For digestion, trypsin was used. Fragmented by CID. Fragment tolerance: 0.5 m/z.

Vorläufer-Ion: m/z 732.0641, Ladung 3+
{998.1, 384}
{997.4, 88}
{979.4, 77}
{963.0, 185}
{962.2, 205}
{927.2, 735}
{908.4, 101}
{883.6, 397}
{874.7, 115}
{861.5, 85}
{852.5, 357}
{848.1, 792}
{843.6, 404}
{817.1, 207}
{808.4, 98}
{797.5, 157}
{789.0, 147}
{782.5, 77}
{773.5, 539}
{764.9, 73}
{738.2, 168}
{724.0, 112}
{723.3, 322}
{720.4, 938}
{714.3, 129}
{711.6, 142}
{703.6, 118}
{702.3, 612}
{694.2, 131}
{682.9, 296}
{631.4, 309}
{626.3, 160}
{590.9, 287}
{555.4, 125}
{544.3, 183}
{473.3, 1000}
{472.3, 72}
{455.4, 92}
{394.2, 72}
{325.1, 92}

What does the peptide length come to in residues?
The peptide is 21 residues long.

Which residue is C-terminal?
Lysine, symbol K.

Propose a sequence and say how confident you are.
QAAASATQTIAAAQHAASAPK(+229.16) (confident, 99%)

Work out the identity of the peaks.
473.3 is y2 | 848.1 is y15++ | 927.2 is y17++ | 702.3 is y5 | 773.5 is y6 | 883.6 is y16++ | 998.1 is y19++ | 852.5 is b19-H2O++ | 631.4 is y4 | 682.9 is y12++ | 590.9 is y10++ | 817.1 is b18-H2O++ | 963.0 is y18++ | 544.3 is y3 | 626.3 is y11++ | 797.5 is y14++ | 711.6 is b15++ | 555.4 is y9++ | 874.7 is y16-H2O++ | 325.1 is b4-NH3 | 861.5 is b19++ | 782.5 is b17++ | 394.2 is y10+++

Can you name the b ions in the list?
b15, b17 and b19.

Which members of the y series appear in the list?
y2, y3, y4, y5, y6, y9, y10, y11, y12, y14, y15, y16, y17, y18 and y19.

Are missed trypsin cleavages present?
None were missed.

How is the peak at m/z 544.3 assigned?
Peak m/z 544.3 -> y3: the last 3 residues (APK), charge 1+.